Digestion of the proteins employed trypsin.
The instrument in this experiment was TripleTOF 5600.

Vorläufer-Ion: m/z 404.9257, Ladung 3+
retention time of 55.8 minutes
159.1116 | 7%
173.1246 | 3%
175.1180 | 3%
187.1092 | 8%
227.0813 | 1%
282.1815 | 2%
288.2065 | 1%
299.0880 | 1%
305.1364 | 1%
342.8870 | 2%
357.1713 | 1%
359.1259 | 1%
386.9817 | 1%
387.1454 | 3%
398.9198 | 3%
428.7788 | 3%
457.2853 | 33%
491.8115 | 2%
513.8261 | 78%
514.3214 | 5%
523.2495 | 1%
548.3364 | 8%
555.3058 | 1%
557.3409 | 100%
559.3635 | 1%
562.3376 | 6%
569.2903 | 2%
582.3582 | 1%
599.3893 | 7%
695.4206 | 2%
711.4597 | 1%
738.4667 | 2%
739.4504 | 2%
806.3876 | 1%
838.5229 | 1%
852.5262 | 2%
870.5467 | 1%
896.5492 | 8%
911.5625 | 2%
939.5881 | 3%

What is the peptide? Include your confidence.
* VSLGTRPITLR (0.99)

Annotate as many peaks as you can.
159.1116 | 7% a2
173.1246 | 3% unassigned
175.1180 | 3% y1
187.1092 | 8% b2
227.0813 | 1% unassigned
282.1815 | 2% b3-H2O
288.2065 | 1% y2
299.0880 | 1% unassigned
305.1364 | 1% unassigned
342.8870 | 2% y9³⁺
357.1713 | 1% unassigned
359.1259 | 1% unassigned
386.9817 | 1% unassigned
387.1454 | 3% unassigned
398.9198 | 3% prec-H2O³⁺
428.7788 | 3% y7²⁺
457.2853 | 33% y8²⁺
491.8115 | 2% unassigned
513.8261 | 78% y9²⁺
514.3214 | 5% unassigned
523.2495 | 1% unassigned
548.3364 | 8% y10-H2O²⁺
555.3058 | 1% unassigned
557.3409 | 100% y10²⁺
559.3635 | 1% unassigned
562.3376 | 6% unassigned
569.2903 | 2% unassigned
582.3582 | 1% y5-NH3
599.3893 | 7% y5
695.4206 | 2% unassigned
711.4597 | 1% unassigned
738.4667 | 2% y6-NH3
739.4504 | 2% unassigned
806.3876 | 1% unassigned
838.5229 | 1% y7-H2O
852.5262 | 2% unassigned
870.5467 | 1% unassigned
896.5492 | 8% unassigned
911.5625 | 2% unassigned
939.5881 | 3% unassigned